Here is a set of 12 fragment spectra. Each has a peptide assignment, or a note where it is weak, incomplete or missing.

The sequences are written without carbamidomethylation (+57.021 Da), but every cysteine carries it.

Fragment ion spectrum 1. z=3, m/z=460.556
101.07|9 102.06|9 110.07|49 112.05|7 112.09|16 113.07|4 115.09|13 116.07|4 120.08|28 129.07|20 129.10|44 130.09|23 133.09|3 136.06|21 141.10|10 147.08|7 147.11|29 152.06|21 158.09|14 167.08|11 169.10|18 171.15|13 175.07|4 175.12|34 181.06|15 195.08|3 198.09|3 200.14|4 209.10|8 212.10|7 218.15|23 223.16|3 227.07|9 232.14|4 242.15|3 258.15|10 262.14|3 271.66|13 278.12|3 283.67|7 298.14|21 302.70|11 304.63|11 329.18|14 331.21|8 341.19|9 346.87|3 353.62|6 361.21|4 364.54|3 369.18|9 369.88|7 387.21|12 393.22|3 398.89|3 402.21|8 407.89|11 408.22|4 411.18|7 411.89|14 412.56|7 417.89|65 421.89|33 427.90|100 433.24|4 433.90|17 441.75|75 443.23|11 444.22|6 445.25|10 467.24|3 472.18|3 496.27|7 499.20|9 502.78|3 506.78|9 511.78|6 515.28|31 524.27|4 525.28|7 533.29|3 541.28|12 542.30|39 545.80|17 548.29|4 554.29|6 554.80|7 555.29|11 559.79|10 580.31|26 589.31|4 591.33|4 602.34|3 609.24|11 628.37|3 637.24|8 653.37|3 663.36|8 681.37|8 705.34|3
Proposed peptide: S(ph)SSRPSRPNVGR, probability 0.45; or SSS(ph)RPSRPNVGR, probability 0.45; or SS(ph)SRPSRPNVGR, probability 0.10
The doubt is over which residue is modified.
Measured neutral mass: 1378.646 Da
Assignments, taking the likeliest candidate: immonium R-NH3 112.09, y1-NH3 158.09, y1 175.12, y2 232.14, y5++ 271.66, y3 331.21, y6-NH3++ 341.19, y9+++ 346.87, y7++ 393.22, precursor-H3PO4+++ 427.90, y8-NH3++ 433.24, y8++ 441.75, y4 445.25, y5-NH3 525.28, y5 542.30, b11-H3PO4++ 554.29, y10-NH3++ 554.80, y6-NH3 681.37

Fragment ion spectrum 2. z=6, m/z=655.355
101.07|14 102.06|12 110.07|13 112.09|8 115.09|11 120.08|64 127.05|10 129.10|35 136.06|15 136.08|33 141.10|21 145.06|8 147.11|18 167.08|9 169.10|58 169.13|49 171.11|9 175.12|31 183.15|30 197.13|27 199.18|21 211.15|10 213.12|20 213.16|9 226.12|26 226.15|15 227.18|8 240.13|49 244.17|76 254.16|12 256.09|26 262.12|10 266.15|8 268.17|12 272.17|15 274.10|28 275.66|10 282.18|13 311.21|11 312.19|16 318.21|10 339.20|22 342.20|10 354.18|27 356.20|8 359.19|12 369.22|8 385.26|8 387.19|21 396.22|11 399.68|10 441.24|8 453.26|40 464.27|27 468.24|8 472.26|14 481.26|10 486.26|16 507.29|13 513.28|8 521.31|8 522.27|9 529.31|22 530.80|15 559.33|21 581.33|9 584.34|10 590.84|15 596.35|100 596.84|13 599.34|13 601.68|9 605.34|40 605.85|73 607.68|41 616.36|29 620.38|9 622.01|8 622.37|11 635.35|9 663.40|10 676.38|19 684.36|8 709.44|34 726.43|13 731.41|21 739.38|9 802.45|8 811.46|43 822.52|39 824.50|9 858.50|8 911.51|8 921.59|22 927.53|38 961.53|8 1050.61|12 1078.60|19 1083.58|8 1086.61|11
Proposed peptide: RPAQPIQTSVPAAVPALPQQPAAY(ph)ASPVIPVATPAFPK, probability 0.30; or RPAQPIQTS(ph)VPAAVPALPQQPAAYASPVIPVATPAFPK, probability 0.25; or RPAQPIQTSVPAAVPALPQQPAAYAS(ph)PVIPVATPAFPK, probability 0.20; or RPAQPIQT(ph)SVPAAVPALPQQPAAYASPVIPVATPAFPK, probability 0.15
The doubt is over which residue is modified.
Measured neutral mass: 3926.086 Da
Assignments, taking the likeliest candidate: immonium Q 101.07, immonium R-NH3 112.09, immonium F 120.08, y1-H2O 129.10, immonium Y 136.08, y1 147.11, y2-H2O 226.15, int PAA 240.13, y2 244.17, b2 254.16, int VPA 268.17, b5++ 275.66, int PAL 282.18, int QPI 339.20, int PQQ 354.18, b4 453.26, y9++ 464.27, b9-H2O++ 481.26, int PAQPI 507.29, int PQQPA 522.27, b10-H2O++ 530.80, y5 559.33, int PAQPIQ 635.35, b6 663.40, y7 731.41, y9 927.53, b9-H2O 961.53, a10 1050.61, b10 1078.60

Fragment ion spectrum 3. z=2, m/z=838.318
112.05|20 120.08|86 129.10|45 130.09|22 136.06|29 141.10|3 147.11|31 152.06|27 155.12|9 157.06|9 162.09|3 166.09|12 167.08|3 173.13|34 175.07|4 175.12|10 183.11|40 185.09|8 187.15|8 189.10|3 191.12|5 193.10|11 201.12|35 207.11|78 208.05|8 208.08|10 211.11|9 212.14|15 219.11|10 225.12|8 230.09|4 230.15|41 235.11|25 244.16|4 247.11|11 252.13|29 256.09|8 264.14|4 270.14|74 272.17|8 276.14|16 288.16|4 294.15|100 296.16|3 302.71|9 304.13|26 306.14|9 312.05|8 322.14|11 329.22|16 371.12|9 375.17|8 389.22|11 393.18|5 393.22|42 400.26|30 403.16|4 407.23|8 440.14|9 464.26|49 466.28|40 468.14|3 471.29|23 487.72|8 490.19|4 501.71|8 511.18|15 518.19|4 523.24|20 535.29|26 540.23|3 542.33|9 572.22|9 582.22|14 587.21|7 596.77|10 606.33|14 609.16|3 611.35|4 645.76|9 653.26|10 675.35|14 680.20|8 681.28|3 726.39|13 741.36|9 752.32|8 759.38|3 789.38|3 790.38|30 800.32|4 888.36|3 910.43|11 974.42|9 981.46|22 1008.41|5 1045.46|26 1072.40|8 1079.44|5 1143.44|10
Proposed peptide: LSSFAS(ph)DDS(ph)AAAVM(ox)K, probability 0.99
Measured neutral mass: 1674.621 Da
Order taken from the database: L1-S2, F4-D7, D8-S9
Assignments: immonium F 120.08, y1-H2O 129.10, y1-NH3 130.09, y1 147.11, a2 173.13, b2-H2O 183.11, b2 201.12, y2-CH4SO 230.15, b3-H2O 270.14, y2-H2O 276.14, b3 288.16, y2 294.15, int SSF-H2O 304.13, int SFA 306.14, int SSF 322.14, y3-CH4SO 329.22, int SSFA 393.18, y3 393.22, y4-CH4SO 400.26, y4 464.26, y5-CH4SO 471.29, y5 535.29, y6-CH4SO 542.33, y11-H3PO4++ 572.22, y6 606.33, y12-H3PO4++ 645.76, y7-H3PO4 675.35, y8-H3PO4 790.38, y8 888.36, y10-H3PO4 1072.40, y11-H3PO4 1143.44

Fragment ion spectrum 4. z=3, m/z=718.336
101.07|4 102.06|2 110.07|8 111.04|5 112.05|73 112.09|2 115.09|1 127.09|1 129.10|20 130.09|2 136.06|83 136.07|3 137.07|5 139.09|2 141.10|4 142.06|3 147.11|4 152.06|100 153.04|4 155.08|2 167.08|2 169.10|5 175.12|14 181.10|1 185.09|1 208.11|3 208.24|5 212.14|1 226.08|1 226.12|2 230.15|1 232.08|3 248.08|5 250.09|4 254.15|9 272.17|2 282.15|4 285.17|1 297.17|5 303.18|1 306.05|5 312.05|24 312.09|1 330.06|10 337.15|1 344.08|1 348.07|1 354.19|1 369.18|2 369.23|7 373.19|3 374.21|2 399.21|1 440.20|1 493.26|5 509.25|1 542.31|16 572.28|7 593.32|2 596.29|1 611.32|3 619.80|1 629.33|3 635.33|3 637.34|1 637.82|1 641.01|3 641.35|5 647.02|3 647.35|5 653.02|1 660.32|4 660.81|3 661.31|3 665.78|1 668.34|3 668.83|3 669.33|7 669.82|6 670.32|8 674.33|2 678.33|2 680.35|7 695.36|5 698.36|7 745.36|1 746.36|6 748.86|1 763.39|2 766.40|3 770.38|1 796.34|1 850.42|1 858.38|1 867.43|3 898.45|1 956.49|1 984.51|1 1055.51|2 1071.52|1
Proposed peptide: QPQRPS(ph)SPLGTKSS(ph)PAAGAR, probability 0.45; or QPQRPS(ph)SPLGTKS(ph)SPAAGAR, probability 0.20; or QPQRPSS(ph)PLGTKSS(ph)PAAGAR, probability 0.15; or QPQRPSS(ph)PLGTKS(ph)SPAAGAR, probability 0.05
The doubt is over which residue is modified.
Measured neutral mass: 2151.986 Da
Assignments, taking the likeliest candidate: a1 101.07, immonium R-NH3 112.09, y1 175.12, b2-H2O 208.11, b2 226.12, y3-H2O 285.17, y3 303.18, b3-NH3 337.15, y4 374.21, b4-NH3 493.26, y6 542.31, y7-H3PO4 611.32, y13-H2O++ 637.82, y14-H3PO4++ 641.35, b12-H2O++ 670.32, y8-H3PO4 698.36, b7-H3PO4 763.39, y8 796.34, y11-H3PO4 984.51

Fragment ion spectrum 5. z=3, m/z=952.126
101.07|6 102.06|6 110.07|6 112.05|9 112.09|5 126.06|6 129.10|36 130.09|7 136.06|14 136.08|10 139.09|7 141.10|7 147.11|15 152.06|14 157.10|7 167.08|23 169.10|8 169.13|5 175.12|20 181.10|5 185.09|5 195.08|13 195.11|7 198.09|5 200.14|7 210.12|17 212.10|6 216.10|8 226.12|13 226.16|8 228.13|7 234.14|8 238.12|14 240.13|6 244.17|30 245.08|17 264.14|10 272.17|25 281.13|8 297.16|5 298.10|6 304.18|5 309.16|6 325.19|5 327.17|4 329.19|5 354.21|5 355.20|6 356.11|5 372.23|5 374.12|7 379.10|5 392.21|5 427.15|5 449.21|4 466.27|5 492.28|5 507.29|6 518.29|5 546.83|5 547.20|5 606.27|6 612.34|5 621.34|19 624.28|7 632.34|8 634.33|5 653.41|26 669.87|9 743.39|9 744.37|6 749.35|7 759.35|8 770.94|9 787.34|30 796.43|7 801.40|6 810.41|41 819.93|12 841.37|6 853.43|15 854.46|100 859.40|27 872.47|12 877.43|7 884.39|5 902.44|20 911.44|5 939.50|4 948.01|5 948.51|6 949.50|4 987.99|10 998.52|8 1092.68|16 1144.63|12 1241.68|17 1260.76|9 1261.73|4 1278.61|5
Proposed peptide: VDNASHYPPPTVAS(ph)PPPVSTTTSVQPK, probability 0.85
Measured neutral mass: 2853.356 Da
Order taken from the database: V1-H6, P9-V12, A13-S14, P17-V18, S19-V24
Assignments: immonium Q 101.07, immonium H 110.07, y1-H2O 129.10, y1-NH3 130.09, immonium Y 136.08, y1 147.11, y2-H2O 226.16, y2 244.17, int VQP 325.19, y3-H2O 354.21, y3-NH3 355.20, y3 372.23, int PPTVA 466.27, int PPPTV 492.28, b6-H2O 606.27, y12-H2O++ 612.34, y12++ 621.34, b6 624.28, y13++ 669.87, y7-NH3 743.39, y14-H2O++ 744.37, b7 787.34, b8 884.39, y9 948.51, y11 1144.63, y12 1241.68, b12 1278.61

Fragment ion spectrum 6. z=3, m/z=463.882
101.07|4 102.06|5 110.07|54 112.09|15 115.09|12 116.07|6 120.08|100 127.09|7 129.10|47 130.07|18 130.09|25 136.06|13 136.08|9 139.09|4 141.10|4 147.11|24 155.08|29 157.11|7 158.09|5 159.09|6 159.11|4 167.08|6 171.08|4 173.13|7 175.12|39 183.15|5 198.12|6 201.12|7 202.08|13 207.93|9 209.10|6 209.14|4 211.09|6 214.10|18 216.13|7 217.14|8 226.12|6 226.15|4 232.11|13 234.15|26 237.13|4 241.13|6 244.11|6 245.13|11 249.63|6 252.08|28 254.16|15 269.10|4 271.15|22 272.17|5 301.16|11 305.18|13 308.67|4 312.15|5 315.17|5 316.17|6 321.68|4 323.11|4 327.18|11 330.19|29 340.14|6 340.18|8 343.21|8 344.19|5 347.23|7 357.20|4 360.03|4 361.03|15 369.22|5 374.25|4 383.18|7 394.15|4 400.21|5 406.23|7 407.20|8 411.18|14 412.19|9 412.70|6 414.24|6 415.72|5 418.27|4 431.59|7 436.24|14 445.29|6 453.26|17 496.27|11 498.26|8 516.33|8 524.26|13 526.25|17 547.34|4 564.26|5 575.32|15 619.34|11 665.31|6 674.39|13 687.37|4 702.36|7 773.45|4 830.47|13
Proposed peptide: RNS(ph)WFSNIASK, probability 0.95
Measured neutral mass: 1388.624 Da
Order taken from the database: R1-N2, S3-F5, S6-N7
Assignments: immonium R-NH3 112.09, immonium F 120.08, y1-H2O 129.10, y1-NH3 130.09, y1 147.11, immonium W 159.09, y4-NH3++ 201.12, y2-H2O 216.13, y2 234.15, b2 271.15, y3 305.18, int SNI 315.17, y4 418.27, b4-H3PO4 526.25, y6 619.34

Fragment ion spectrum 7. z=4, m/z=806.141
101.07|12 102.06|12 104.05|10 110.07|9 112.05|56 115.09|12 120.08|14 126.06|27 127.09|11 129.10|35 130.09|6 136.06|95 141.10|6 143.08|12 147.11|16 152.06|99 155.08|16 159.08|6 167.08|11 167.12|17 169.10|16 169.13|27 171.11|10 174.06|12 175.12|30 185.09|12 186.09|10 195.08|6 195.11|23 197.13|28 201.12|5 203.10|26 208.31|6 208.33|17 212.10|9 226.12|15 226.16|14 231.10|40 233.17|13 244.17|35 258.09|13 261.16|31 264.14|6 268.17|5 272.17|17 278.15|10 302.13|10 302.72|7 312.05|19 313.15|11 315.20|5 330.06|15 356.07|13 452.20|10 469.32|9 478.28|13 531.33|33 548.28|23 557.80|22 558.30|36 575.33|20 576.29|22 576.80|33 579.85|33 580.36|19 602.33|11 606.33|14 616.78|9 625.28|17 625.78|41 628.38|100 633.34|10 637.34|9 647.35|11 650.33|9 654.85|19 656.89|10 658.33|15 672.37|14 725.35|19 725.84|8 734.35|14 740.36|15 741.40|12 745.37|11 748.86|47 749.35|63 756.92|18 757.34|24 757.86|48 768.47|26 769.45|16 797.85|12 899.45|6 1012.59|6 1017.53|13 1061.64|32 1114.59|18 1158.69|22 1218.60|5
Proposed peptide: AASTST(ph)PPPQQMSARPPQPPPPTTAVSASQR, probability 0.35; or AASTSTPPPQQMS(ph)ARPPQPPPPTTAVSASQR, probability 0.20; or AAS(ph)TSTPPPQQMSARPPQPPPPTTAVSASQR, probability 0.15; or AASTS(ph)TPPPQQMSARPPQPPPPTTAVSASQR, probability 0.15
The doubt is over which residue is modified.
Measured neutral mass: 3220.535 Da
Assignments, taking the likeliest candidate: immonium Q 101.07, immonium M 104.05, a2 115.09, b2 143.08, y1 175.12, b3-H2O 212.10, b4-H2O 313.15, y5 548.28, y11++ 557.80, y12++ 606.33, y6 647.35, y13++ 654.85, y10 1017.53, y11 1114.59

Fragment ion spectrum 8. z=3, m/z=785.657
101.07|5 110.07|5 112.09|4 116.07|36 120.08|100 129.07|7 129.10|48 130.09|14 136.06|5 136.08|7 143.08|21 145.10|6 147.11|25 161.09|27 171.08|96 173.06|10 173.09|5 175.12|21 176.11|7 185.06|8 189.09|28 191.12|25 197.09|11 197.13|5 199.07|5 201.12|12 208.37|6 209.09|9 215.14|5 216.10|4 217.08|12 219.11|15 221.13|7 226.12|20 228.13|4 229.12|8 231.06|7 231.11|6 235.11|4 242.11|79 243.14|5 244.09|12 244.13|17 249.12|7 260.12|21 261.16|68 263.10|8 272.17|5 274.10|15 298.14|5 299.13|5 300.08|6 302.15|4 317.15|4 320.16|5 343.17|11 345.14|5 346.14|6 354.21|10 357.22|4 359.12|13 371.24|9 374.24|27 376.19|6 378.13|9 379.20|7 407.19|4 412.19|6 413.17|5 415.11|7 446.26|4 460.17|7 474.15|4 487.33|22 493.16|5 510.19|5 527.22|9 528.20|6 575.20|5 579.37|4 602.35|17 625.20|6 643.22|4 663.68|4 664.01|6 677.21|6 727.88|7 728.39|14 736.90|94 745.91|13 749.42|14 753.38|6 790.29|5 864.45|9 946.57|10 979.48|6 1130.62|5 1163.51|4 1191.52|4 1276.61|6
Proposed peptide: STAFTDGADDLS(ph)DDDFDLLNK, probability 0.95
Measured neutral mass: 2353.949 Da
Order taken from the database: S1-T2, T5-D13
Assignments: int GA-CO 101.07, immonium F 120.08, int GA 129.07, y1-H2O 129.10, y1-NH3 130.09, int TA-CO 145.10, y1 147.11, a2 161.09, b2-H2O 171.08, int DG 173.06, int TA 173.09, b2 189.09, int AF-CO 191.12, int TD-H2O 199.07, int DL-CO 201.12, int TD 217.08, int AF 219.11, int FT-CO 221.13, int LN 228.13, int DL 229.12, int DD 231.06, int FT-H2O 231.11, int DF-CO 235.11, b3-H2O 242.11, int DGA 244.09, y2-NH3 244.13, int FT 249.12, b3 260.12, y2 261.16, int DF 263.10, int TDG 274.10, int TAF-H2O 302.15, int TAF 320.16, int TDGA 345.14, y3-NH3 357.22, int DGAD 359.12, y3 374.24, int FDL 376.19, int DDF 378.13, a4 379.20, b4 407.19, y4 487.33, int DDDF 493.16, y5 602.35, y6 749.42, y7 864.45, y8 979.48, y10-H3PO4 1163.51, y11-H3PO4 1276.61

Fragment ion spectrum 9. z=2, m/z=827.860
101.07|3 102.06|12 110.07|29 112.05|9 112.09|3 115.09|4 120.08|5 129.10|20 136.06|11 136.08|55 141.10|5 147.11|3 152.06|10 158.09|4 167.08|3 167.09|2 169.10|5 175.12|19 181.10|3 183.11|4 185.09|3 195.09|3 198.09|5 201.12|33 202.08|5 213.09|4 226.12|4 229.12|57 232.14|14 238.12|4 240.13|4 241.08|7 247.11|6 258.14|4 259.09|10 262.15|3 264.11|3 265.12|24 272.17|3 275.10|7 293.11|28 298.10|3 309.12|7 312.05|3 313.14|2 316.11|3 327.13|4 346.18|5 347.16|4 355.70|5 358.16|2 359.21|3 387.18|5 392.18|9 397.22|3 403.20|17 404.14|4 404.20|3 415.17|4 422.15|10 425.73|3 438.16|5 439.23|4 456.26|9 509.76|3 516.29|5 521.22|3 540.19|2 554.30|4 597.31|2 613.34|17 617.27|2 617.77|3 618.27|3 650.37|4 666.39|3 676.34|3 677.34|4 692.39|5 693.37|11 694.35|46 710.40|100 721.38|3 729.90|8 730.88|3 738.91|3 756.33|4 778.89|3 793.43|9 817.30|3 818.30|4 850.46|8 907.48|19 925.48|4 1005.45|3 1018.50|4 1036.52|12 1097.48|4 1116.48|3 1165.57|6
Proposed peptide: VEYEEGGT(ph)PPLGNGR, probability 0.99
Measured neutral mass: 1653.705 Da
Order taken from the database: V1-E2, G6-T8
Assignments: immonium E 102.06, immonium R-NH3 112.09, immonium Y 136.08, y1-NH3 158.09, y1 175.12, a2 201.12, b2 229.12, y2 232.14, int EE-H2O 241.08, int EE 259.09, int EY-CO 265.12, int EY-H2O 275.10, int EY 293.11, int EEG-H2O 298.10, int EEG 316.11, y3 346.18, y7++ 355.70, b3 392.18, y8-H3PO4++ 397.22, y4 403.20, int EYE-H2O 404.14, int EYE 422.15, y9-H3PO4++ 425.73, int PLGNG 439.23, y5 516.29, b4 521.22, y6 613.34, y7-NH3 693.37, y7 710.40, y8-H3PO4 793.43, y9-H3PO4 850.46, y10-H3PO4 907.48, y10 1005.45, y11-H3PO4 1036.52, y11-H2O 1116.48, y12-H3PO4 1165.57

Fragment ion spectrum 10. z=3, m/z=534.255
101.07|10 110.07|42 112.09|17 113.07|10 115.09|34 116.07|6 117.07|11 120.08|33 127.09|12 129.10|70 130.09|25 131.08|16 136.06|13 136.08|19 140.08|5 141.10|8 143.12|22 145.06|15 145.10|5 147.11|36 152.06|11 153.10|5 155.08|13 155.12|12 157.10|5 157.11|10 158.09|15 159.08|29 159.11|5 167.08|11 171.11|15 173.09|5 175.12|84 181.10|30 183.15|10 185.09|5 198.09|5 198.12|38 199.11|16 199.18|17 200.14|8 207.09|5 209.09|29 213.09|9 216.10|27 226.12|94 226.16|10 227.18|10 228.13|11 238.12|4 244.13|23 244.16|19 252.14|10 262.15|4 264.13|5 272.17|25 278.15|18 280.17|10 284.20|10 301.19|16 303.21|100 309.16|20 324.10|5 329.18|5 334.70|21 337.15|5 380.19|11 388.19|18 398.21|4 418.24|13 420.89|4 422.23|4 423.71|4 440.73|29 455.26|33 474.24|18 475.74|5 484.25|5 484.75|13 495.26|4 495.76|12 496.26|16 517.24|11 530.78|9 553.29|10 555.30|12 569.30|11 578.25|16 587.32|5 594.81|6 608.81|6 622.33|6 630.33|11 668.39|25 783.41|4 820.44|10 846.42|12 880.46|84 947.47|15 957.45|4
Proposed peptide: SGVAT(ph)PQPDLHDKR, probability 0.99
Measured neutral mass: 1599.743 Da
Order taken from the database: S1-G2, A4-T5, P6-Q7
Assignments: immonium Q 101.07, immonium H 110.07, immonium R-NH3 112.09, a2 117.07, b2 145.06, y1-H2O 157.11, y1-NH3 158.09, y1 175.12, b3-H2O 226.12, int GVA 228.13, b3 244.13, y4++ 278.15, y2 303.21, y5++ 334.70, b5-H3PO4 398.21, y3 418.24, y7++ 440.73, b6-H3PO4 495.26, y8-H2O++ 495.76, y8-NH3++ 496.26, y9++ 553.29, y4 555.30, y10-H3PO4++ 594.81, y11-H3PO4++ 630.33, y5 668.39, y6 783.41, y7 880.46

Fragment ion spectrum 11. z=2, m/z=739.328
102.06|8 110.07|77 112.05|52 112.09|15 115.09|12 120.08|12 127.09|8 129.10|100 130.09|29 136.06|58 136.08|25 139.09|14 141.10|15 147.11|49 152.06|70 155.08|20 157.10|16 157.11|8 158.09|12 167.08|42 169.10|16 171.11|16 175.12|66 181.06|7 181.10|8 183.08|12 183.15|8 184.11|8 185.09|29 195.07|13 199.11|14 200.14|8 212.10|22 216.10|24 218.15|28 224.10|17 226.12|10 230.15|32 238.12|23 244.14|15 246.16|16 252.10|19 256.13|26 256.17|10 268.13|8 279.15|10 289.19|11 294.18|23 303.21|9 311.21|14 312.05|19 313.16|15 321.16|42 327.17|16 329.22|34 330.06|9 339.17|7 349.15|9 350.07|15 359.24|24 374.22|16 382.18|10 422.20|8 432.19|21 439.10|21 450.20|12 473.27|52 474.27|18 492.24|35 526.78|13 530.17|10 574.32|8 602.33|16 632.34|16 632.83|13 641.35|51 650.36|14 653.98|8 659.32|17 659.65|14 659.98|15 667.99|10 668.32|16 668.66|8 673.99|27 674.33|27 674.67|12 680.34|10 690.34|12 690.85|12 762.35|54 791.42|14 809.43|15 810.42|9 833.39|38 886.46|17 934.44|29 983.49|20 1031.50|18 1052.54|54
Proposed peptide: RSS(ph)S(ph)VNLTPSAAK, probability 0.60; or RSS(ph)SVNLT(ph)PSAAK, probability 0.15; or RS(ph)SS(ph)VNLTPSAAK, probability 0.05; or RSSS(ph)VNLT(ph)PSAAK, probability 0.05
The doubt is over which residue is modified.
Measured neutral mass: 1476.641 Da
Assignments, taking the likeliest candidate: immonium R-NH3 112.09, y1-H2O 129.10, y1-NH3 130.09, y1 147.11, y2-H2O 200.14, y2 218.15, b2 244.14, y6-NH3++ 279.15, y3 289.19, b3-H3PO4 313.16, y5 473.27, y6 574.32, precursor-H3PO4++ 690.34

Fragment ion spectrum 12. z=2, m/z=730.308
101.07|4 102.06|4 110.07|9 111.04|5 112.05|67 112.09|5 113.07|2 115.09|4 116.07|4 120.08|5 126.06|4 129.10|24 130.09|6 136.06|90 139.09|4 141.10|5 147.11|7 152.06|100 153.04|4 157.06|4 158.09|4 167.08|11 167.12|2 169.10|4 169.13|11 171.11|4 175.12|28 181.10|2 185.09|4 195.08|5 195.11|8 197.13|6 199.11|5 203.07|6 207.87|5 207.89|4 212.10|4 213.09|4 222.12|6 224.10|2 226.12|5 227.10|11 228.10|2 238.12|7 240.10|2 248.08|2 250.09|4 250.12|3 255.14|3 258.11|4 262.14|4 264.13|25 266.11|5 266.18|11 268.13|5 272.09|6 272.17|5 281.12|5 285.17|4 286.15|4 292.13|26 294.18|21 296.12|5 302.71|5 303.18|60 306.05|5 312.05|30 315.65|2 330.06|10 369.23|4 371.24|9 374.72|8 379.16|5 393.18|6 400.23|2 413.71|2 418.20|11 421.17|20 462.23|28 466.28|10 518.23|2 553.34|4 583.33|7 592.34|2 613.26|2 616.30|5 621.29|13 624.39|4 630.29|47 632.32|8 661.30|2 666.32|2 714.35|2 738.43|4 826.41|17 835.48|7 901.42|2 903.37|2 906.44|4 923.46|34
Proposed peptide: (ac)-TS(ph)PEPPVPDDQR, probability 0.85; or (ac)-T(ph)SPEPPVPDDQR, probability 0.15
The doubt is over which residue is modified.
Measured neutral mass: 1458.601 Da
Order taken from the database: T1-E4, P6-V7, P8-D9
Assignments, taking the likeliest candidate: immonium Q 101.07, immonium E 102.06, immonium R-NH3 112.09, a1 116.07, y1-NH3 158.09, y1 175.12, b2-H3PO4 213.09, y2-H2O 285.17, y2-NH3 286.15, int PPV 294.18, y2 303.18, y7++ 413.71, y3 418.20, y8++ 462.23, y5-NH3 613.26, int PPVPDD 621.29, y5 630.29, y7 826.41, y8-NH3 906.44, y8 923.46

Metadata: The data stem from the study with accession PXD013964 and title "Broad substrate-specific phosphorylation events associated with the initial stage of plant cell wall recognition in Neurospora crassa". Derived from Neurospora crassa. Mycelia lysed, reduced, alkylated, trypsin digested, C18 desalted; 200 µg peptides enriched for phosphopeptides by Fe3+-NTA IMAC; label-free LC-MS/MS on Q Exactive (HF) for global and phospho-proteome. For digestion, trypsin was used.